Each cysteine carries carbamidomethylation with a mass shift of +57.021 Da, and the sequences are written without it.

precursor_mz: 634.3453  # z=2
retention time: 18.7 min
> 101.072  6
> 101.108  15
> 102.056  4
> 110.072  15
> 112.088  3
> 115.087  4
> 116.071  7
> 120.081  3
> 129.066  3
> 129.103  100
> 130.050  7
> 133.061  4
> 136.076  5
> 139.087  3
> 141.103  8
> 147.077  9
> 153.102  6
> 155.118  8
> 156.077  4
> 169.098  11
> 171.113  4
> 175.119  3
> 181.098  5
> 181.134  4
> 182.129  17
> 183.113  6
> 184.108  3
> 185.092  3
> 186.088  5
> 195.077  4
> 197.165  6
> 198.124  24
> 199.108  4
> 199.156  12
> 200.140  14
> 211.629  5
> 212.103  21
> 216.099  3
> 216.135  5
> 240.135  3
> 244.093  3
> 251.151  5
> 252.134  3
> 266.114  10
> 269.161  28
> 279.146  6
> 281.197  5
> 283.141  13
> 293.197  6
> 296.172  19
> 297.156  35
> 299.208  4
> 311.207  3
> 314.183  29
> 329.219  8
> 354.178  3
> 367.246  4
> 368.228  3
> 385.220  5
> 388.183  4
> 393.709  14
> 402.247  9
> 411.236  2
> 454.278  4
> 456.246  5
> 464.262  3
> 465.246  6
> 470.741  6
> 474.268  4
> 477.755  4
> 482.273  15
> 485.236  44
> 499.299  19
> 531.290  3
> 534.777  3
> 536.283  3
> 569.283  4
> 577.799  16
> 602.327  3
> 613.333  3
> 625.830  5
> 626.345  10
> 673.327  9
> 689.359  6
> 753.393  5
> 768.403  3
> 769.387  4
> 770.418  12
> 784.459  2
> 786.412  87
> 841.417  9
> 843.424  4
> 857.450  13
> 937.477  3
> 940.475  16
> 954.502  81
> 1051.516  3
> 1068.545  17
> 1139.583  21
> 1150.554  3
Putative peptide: KANPAPSAERNI [99%]
Molecular formula: C53H90N18O18
Monoisotopic mass: 1266.6680 Da
Precursor error: +6.3 ppm
Explained intensity: 50%
Bond coverage: 9 of 11
Stretches of unproven order: R10-I12
Fragment annotation: 402.247 [y3 +RNI]; 531.290 [y4 +E]; 602.327 [y5 +A]; 689.359 [y6 +S]; 786.412 [y7 +P]; 393.709 [y7(2+)]; 857.450 [y8 +A]; 954.502 [y9 +P]; 477.755 [y9(2+)]; 1068.545 [y10 +N]; 534.777 [y10(2+)]; 1139.583 [y11 +A]; 200.140 [b2 +KA]; 314.183 [b3 +N]; 411.236 [b4 +P]; 482.273 [b5 +A]; 385.220 [y3-NH3]; 768.403 [y7-H2O]; 769.387 [y7-NH3]; 937.477 [y9-NH3]; 1051.516 [y10-NH3]; 182.129 [b2-H2O]; 183.113 [b2-NH3]; 296.172 [b3-H2O]; 297.156 [b3-NH3]; 464.262 [b5-H2O]; 465.246 [b5-NH3]; 101.108 [a1]; 454.278 [a5]; 625.830 [precursor-NH3(2+)]; 141.103 [PA-CO internal]; 169.098 [PA internal]; 184.108 [NP-CO internal]; 185.092 [PS internal]; 186.088 [AN internal]; 212.103 [NP internal]; 283.141 [ANP internal]; 354.178 [ANPA internal]; 102.056 [Imm-E]; 112.088 [Imm-R-NH3]

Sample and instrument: This sample is of Macrostomum lignano origin. Sample details: strain: DV1; material: tail tissue; extract: deglycosylated. Proteins were proteolysed with Lys-N. Which instrument and fragmentation? Q Exactive and HCD.